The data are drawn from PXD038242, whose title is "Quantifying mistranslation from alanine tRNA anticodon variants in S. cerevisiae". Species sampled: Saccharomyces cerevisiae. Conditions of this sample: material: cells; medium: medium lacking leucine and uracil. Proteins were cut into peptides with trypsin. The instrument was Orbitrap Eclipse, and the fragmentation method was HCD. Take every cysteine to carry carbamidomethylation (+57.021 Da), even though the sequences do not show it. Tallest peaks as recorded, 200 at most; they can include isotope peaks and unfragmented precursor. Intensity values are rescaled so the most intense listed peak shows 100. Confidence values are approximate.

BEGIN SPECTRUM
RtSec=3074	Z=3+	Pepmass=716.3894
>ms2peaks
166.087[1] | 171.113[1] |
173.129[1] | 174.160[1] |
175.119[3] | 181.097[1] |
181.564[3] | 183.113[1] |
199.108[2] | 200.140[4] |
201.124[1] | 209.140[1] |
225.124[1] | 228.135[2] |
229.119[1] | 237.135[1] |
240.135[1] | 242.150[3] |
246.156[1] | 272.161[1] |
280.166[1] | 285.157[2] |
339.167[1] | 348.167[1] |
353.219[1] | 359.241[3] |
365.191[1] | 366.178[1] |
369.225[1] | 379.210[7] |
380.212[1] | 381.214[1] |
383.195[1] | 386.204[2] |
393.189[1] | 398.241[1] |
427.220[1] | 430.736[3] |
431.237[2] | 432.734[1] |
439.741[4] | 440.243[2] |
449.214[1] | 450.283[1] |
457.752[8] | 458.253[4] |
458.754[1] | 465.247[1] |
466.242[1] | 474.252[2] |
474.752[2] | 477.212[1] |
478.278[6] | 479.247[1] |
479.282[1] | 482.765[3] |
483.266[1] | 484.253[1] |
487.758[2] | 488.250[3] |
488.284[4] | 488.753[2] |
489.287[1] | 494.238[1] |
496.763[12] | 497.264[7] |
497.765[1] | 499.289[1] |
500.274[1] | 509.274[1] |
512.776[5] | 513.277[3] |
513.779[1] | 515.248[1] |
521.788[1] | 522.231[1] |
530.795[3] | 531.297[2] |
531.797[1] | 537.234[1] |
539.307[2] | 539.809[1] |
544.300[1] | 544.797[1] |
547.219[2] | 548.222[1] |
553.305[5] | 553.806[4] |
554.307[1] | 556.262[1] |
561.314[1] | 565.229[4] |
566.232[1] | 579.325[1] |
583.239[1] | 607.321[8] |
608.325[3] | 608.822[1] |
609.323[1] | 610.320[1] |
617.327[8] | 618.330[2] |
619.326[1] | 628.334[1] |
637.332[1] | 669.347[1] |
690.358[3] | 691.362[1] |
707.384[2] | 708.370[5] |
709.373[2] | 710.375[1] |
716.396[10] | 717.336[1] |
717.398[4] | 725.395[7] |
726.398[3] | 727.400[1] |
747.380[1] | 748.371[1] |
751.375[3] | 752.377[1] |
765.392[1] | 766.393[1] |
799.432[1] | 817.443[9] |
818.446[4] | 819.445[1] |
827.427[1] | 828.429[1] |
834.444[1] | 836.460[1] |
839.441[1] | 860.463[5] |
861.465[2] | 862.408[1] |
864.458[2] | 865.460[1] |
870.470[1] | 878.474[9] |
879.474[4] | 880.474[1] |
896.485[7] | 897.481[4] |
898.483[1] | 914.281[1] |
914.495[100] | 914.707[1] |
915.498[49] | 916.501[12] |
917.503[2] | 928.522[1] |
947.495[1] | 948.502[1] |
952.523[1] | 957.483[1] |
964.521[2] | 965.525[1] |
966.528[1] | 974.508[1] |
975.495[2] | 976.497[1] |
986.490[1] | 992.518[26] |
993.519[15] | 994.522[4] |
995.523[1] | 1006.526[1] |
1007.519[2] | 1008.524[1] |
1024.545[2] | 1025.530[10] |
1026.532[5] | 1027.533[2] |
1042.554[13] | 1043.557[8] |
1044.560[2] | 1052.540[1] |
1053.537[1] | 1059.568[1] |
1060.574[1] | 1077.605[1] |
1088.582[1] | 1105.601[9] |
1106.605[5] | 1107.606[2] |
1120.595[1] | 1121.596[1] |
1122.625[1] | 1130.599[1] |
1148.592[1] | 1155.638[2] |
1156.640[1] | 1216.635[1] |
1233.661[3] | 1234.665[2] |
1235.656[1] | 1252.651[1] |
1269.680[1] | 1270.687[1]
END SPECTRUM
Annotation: 171.113 = internal PT-CO | 173.129 = internal TV-CO | 175.119 = y1 | 181.097 = internal PT-H2O | 183.113 = internal TV-H2O | 199.108 = internal PT | 200.140 = internal NI-CO | 201.124 = internal TV | 209.140 = internal HV-CO | 225.124 = b2-NH3 | 228.135 = internal NI | 229.119 = internal VE | 237.135 = internal HV | 242.150 = b2 | 246.156 = y2 | 272.161 = internal TK[+42.0106] | 285.157 = internal K[+42.0106]N | 348.167 = internal HVE-H2O | 359.241 = y3 | 365.191 = internal QHV | 366.178 = internal HVE | 379.210 = b3 | 380.212 = b3 isotope | 386.204 = internal TK[+42.0106]N | 398.241 = internal K[+42.0106]NI | 427.220 = internal PTVE | 430.736 = b7-H2O++ | 431.237 = b7-H2O++ isotope | 439.741 = b7++ | 440.243 = b7++ isotope | 450.283 = a4 | 457.752 = y8++ | 458.253 = y8++ isotope | 458.754 = y8++ 2nd isotope | 478.278 = b4 | 479.282 = b4 isotope | 487.758 = b8-H2O++ | 488.250 = b8-NH3++ | 488.284 = y4 | 488.753 = b8-NH3++ isotope | 489.287 = y4 isotope | 494.238 = internal QHVE | 496.763 = b8++ | 497.264 = b8++ isotope | 497.765 = b8++ 2nd isotope | 499.289 = internal TK[+42.0106]NI | 500.274 = internal VETK[+42.0106] | 512.776 = y9-H2O++ | 513.277 = y9-H2O++ isotope | 513.779 = y9-H2O++ 2nd isotope | 515.248 = internal ETK[+42.0106]N | 544.300 = b9-H2O++ | 544.797 = b9-H2O++ isotope | 553.305 = b9++ | 553.806 = b9++ isotope | 554.307 = b9++ 2nd isotope | 556.262 = internal PTVEE | 579.325 = a5 | 607.321 = b5 | 608.325 = b5 isotope | 609.323 = b5 2nd isotope | 617.327 = y5 | 618.330 = y5 isotope | 669.347 = internal PTVEEL | 690.358 = b6-H2O | 691.362 = b6-H2O isotope | 707.384 = b12-H2O++ | 708.370 = b6 | 709.373 = b6 isotope | 710.375 = b6 2nd isotope | 799.432 = y7-H2O | 817.443 = y7 | 818.446 = y7 isotope | 819.445 = y7 2nd isotope | 860.463 = b7-H2O | 861.465 = b7-H2O isotope | 878.474 = b7 | 879.474 = b7 isotope | 880.474 = b7 2nd isotope | 896.485 = y8-H2O | 897.481 = y8-H2O isotope | 898.483 = y8-H2O 2nd isotope | 914.495 = y8 | 915.498 = y8 isotope | 916.501 = y8 2nd isotope | 917.503 = y8 3rd isotope | 964.521 = a8 | 965.525 = a8 isotope | 966.528 = a8 2nd isotope | 974.508 = b8-H2O | 975.495 = b8-NH3 | 976.497 = b8-NH3 isotope | 992.518 = b8 | 993.519 = b8 isotope | 994.522 = b8 2nd isotope | 995.523 = b8 3rd isotope | 1024.545 = y9-H2O | 1025.530 = y9-NH3 | 1026.532 = y9-NH3 isotope | 1027.533 = y9-NH3 2nd isotope | 1042.554 = y9 | 1043.557 = y9 isotope | 1044.560 = y9 2nd isotope | 1077.605 = a9 | 1088.582 = b9-NH3 | 1105.601 = b9 | 1106.605 = b9 isotope | 1107.606 = b9 2nd isotope | 1155.638 = y10 | 1156.640 = y10 isotope | 1216.635 = b10-NH3 | 1233.661 = b10 | 1234.665 = b10 isotope | 1252.651 = y11-NH3 | 1269.680 = y11 | 1270.687 = y11 isotope
Best hit: IQHVETK[+42.0106]NIQPTVEELAR (near certain, 99%)
PTMs: acetylation on K7; Calculated mass: 2146.1382 Da; Cleavages seen: 15 of 17; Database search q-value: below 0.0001; From protein: Transcription elongation factor SPT5 (SPT5, P27692); Residues: 490-507; Measured neutral mass: 2146.146 Da; Residues the ladder does not order: I1-Q2, T12-V13